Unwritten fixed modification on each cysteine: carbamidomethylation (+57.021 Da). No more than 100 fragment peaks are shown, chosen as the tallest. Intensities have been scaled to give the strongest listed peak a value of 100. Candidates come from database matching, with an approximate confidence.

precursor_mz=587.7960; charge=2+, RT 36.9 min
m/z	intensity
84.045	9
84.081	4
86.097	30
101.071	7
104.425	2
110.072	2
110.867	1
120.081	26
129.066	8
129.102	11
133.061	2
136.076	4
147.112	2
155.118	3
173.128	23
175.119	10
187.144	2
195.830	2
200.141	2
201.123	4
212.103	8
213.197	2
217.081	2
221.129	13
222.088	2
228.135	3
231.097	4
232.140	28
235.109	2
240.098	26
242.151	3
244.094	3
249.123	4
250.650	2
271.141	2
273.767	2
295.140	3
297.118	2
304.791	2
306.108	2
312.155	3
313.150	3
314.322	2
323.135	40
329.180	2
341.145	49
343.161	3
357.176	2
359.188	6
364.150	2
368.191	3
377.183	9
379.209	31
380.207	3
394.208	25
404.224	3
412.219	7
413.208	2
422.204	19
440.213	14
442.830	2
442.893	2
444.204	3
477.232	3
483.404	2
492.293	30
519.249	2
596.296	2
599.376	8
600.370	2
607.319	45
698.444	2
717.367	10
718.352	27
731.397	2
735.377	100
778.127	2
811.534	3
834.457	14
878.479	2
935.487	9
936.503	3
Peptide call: [-17.0265]-QQTVQDLFGR (confidence 0.99)
Formula: C51H79N15O17; Monoisotopic mass: 1173.5778 Da; Error: -0.3 ppm; Intensity explained: 75%; Cleavages seen: 8 of 9; Protein's organism: Homo sapiens
Peak annotations: 84.05 is a1, 86.10 is L/I immonium, 101.07 is Q immonium, 120.08 is F immonium, 173.13 is internal-TV-CO, 175.12 is y1, 200.14 is internal-VQ-CO, 201.12 is internal-TV, 212.10 is a2, 222.09 is b2-H2O, 228.14 is internal-VQ, 232.14 is y2, 240.10 is b2, 244.09 is internal-QD, 313.15 is a3, 323.14 is b3-H2O, 329.18 is internal-QTV, 341.15 is b3, 343.16 is internal-VQD, 357.18 is internal-QDL, 359.19 is y6-H2O 2+, 368.19 is y6 2+, 379.21 is y3, 412.22 is a4, 422.20 is b4-H2O, 440.21 is b4, 492.29 is y4, 607.32 is y5, 717.37 is y6-H2O, 718.35 is y6-NH3, 735.38 is y6, 935.49 is y8

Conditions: The sample was obtained from Homo sapiens. Experimental condition: run type: fraction series; strain: MHCC97H; material: cells; health: hepatocellular carcinoma; method: Q Exactive, data-dependent LC-MS/MS; fraction: fraction 8. Fragmentation method: HCD.